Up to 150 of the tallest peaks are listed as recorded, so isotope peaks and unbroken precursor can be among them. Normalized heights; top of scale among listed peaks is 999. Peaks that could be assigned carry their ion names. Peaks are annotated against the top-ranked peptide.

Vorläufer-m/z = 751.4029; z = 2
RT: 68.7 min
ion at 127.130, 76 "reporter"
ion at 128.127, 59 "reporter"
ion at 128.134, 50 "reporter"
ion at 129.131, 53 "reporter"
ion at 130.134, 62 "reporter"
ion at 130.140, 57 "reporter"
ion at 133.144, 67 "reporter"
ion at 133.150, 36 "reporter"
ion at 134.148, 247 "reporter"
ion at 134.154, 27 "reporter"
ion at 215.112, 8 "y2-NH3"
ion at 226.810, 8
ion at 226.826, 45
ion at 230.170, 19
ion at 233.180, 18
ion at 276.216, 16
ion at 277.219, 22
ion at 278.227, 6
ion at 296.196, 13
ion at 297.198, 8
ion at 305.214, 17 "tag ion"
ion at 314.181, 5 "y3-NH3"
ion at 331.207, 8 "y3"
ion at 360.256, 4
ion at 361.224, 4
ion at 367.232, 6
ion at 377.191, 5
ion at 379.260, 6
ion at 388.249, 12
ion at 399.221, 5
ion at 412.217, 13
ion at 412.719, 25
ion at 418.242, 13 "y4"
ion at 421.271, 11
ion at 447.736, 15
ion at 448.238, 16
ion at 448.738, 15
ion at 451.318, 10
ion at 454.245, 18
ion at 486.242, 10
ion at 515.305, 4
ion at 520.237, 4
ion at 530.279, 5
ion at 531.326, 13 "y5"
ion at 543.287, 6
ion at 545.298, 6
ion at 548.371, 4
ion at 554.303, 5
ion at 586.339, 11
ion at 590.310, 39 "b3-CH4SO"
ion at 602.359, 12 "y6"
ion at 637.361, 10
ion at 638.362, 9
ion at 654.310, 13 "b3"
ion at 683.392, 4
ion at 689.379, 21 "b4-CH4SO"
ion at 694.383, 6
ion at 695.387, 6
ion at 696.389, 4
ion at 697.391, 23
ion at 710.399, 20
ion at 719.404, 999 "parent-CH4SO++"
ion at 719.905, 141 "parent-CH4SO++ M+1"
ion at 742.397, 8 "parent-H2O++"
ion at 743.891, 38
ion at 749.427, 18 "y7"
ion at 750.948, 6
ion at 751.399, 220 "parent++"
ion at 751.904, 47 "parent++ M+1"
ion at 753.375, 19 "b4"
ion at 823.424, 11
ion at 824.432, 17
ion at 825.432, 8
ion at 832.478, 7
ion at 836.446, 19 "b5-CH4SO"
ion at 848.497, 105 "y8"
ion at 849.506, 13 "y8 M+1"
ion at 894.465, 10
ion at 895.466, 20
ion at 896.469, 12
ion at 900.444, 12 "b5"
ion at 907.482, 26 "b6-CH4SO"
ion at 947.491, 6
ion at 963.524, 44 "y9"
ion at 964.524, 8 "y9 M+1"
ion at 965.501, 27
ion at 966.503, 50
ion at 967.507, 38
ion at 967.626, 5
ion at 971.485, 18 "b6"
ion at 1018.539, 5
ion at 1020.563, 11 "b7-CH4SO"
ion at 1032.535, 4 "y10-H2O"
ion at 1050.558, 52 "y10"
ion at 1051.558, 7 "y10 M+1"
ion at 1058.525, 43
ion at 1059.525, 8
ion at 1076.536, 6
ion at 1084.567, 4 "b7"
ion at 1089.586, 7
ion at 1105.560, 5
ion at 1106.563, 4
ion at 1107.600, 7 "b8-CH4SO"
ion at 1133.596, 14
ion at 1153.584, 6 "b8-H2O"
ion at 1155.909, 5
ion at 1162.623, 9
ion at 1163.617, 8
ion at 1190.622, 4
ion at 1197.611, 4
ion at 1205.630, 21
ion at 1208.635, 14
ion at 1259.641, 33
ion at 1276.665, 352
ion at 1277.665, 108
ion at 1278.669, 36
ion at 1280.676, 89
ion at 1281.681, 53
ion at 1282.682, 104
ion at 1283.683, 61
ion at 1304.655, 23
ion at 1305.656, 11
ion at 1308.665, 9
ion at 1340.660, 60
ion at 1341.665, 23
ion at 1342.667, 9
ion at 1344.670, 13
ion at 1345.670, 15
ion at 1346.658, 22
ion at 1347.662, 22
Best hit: [TMTpro]-M[Oxidation]SDVFALSVGR (prob. 0.90)
Modifications: a TMTpro tag on the N-terminus and oxidation on M1
Chemical formula: C59[13C]7H109N15[15N]2O20S
Calculated mass: 1500.7931 Da
Matched intensity: 58%
Bonds covered: 8 of 10
Protein: Porin (Bd0459, Q6MQK7)
Organism: Bdellovibrio bacteriovorus
Measured neutral mass: 1500.791 Da

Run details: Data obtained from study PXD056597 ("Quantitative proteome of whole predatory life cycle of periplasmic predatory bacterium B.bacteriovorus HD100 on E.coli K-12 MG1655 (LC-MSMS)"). The origin of the sample is Bdellovibrio bacteriovorus HD100. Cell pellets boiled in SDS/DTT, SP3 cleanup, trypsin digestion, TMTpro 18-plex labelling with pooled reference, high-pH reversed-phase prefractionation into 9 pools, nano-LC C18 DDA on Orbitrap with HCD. Sample conditions: strain: HD100 and K-12 MG1655; material: cell pellet; genotype: wild type; medium: Ca/HEPES buffer. The digest was prepared with trypsin. The peptides were measured on Orbitrap Fusion Lumos.